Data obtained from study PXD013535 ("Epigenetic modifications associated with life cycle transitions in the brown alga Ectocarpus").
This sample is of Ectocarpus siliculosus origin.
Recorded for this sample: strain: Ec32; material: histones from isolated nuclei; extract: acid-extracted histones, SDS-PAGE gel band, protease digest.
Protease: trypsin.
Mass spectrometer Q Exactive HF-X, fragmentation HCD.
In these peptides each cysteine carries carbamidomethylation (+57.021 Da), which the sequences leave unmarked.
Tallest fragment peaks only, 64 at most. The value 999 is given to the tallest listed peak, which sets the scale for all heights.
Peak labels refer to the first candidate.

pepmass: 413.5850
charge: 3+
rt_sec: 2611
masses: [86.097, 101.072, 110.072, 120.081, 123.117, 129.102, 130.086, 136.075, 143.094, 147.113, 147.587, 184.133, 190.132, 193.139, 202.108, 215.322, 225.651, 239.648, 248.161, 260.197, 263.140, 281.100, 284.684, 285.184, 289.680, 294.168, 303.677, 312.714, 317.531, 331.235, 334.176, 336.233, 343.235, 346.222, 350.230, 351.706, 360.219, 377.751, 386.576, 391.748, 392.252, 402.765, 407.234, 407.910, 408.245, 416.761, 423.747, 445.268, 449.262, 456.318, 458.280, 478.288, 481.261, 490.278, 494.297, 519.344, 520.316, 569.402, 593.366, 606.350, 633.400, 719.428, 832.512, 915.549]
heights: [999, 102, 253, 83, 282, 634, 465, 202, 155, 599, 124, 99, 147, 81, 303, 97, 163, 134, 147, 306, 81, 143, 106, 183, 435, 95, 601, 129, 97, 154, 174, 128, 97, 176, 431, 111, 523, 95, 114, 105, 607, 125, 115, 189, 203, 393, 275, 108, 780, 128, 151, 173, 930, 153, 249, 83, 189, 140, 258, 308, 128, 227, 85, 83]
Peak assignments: 147.113 = y1 +K; 260.197 = y2 +I; 407.234 = y3 +M(ox); 520.316 = y4 +L; 633.400 = y5 +L; 294.168 = b2 +HR; 147.587 = b2²⁺; 478.288 = b4 +LA; 239.648 = b4²⁺; 606.350 = b5 +Q; 303.677 = b5²⁺; 719.428 = b6 +L; 360.219 = b6²⁺; 832.512 = b7 +L; 416.761 = b7²⁺; 490.278 = b8²⁺ +M(ox); 129.102 = y1-H2O; 130.086 = y1-NH3; 343.235 = y3-CH4SO; 456.318 = y4-CH4SO; 569.402 = y5-CH4SO; 351.706 = b6-NH3²⁺; 408.245 = b7-NH3²⁺; 915.549 = b8-CH4SO; 392.252 = precursor-CH4SO³⁺; 407.910 = precursor-NH3³⁺; 86.097 = immonium L/I; 101.072 = immonium Q; 110.072 = immonium H
Assignment: HRLAQLLM(ox)IK (99%)
Mods: oxidation on M8
Formula: C55H99N17O13S
Theoretical neutral mass: 1237.7329 Da
Precursor mass error: +0.2 ppm
Cleavages seen: 7 of 9
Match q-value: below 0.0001
Organism: Ectocarpus siliculosus
Residues the ladder does not order: H1-R2, L3-A4